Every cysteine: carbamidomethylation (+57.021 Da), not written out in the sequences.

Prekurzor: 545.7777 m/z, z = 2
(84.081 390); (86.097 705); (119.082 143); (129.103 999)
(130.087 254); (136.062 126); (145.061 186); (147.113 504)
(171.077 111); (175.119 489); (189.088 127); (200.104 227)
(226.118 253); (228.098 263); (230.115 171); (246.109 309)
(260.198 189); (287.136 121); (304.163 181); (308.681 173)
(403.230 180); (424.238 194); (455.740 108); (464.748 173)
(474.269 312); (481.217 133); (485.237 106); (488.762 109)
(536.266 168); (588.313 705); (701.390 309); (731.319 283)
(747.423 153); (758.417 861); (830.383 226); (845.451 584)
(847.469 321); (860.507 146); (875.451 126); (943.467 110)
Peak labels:
- 175.12: y1
- 304.16: y2
- 403.23: y3
- 474.27: y4
- 588.31: y5
- 701.39: y6
- 758.42: y7
- 845.45: y8
- 145.06: b2
- 246.11: b3
- 287.14: y2-NH3
- 464.75: y9-H2O²⁺
- 228.10: b3-H2O
- 485.24: b6-H2O
- 171.08: internal-TS-H2O
- 189.09: internal-TS
- 86.10: immonium L/I
Suggested sequence: SGTSGLNAVER, probability 0.99
Mods: none
Calculated mass: 1089.5415 Da
Mass error: -0.6 ppm
Protein's organism: Staphylococcus aureus
Observed mass: 1089.541 Da
Specificity: one end was not made by the enzyme

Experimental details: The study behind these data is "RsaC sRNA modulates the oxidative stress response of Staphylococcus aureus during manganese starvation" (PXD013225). Sample from Staphylococcus aureus. The study examines how the atypical small RNA RsaC of Staphylococcus aureus controls the oxidative stress response, manganese import and nutritional immunity. Label-free proteomics compared cytoplasmic proteins of tested strains grown for 6 h in BHI or in manganese-depleted (chelex-treated) BHI with or without added MnCl2. The sample: material: cytoplasmic proteins; method: label-free nanoLC-MS/MS. Digestion of the proteins employed trypsin.